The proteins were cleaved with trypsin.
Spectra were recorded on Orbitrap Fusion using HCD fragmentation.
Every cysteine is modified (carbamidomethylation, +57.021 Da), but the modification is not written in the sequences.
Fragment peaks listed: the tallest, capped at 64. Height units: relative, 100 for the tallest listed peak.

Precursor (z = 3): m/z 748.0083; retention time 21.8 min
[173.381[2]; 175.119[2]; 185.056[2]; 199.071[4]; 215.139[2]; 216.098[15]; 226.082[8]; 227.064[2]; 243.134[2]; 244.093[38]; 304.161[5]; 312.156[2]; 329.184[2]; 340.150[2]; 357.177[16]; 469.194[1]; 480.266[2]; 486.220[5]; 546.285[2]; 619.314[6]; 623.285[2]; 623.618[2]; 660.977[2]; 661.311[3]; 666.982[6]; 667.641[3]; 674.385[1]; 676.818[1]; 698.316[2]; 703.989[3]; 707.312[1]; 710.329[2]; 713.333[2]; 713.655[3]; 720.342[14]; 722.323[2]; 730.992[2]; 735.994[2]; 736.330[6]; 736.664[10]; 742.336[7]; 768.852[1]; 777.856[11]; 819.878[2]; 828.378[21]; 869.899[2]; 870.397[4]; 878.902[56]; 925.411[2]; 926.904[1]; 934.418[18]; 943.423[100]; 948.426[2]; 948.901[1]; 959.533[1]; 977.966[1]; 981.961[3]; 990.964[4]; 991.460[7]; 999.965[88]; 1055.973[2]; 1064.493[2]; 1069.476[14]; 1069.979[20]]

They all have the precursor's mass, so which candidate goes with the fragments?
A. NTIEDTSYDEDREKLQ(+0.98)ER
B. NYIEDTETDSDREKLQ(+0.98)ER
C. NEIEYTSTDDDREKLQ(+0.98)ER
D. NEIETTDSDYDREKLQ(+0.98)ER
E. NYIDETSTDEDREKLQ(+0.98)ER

Option D. Matched b and y ions by option: 9 for A, 7 for B, 13 for C, 18 for D and 8 for E.

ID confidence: confident
Peaks accounted for:
ion	m/z
y15++	943.423
y16++	999.965
y14++	878.902
b2	244.093
y13++	828.378
y15-H2O++	934.418
b3	357.177
a2	216.098
y11++	720.342
y12++	777.856
b2-H2O	226.082
precursor-NH3+++	742.336
y16-NH3++	991.460
y9++	619.314
y16+++	666.982
y2	304.161
b4	486.220
y16-H2O++	990.964
y14-NH3++	870.397
y14-H2O++	869.899
y7++	480.266
y17++	1064.493
internal EI	243.134
y1	175.119
internal EI-CO	215.139
a3	329.184
b2-NH3	227.064
y4	546.285
y17-NH3++	1055.973
b3-NH3	340.150
y5	674.385
y7	959.533
y10++	676.818
b4-NH3	469.194
y12-H2O++	768.852